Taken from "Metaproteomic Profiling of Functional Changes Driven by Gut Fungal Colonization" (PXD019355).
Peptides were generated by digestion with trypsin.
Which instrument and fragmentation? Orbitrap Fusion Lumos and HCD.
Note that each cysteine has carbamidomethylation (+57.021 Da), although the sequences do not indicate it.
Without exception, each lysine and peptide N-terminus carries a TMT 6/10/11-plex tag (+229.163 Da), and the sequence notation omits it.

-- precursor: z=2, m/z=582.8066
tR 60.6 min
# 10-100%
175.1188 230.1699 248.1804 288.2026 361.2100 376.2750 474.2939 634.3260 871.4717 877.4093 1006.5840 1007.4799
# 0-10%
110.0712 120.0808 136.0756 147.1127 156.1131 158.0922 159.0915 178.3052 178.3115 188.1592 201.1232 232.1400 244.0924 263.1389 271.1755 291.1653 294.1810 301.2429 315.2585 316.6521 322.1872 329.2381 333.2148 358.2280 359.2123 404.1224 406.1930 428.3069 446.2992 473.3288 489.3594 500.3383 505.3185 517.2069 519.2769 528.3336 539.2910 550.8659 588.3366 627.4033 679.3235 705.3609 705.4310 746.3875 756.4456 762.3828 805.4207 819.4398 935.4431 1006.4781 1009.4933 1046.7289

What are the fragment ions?
158.09	y1-NH3
175.12	y1
230.17	whole tag
244.09	int(AGD)
271.18	y2-NH3
288.20	y2
333.21	a1
361.21	b1
404.12	int(CAGD)
446.30	a2
474.29	b2
634.33	b3
705.36	b4
762.38	b5
877.41	b6

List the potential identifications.
MICAGDLR
How sure: 99%
Other possibilities: none found

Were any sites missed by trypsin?
No.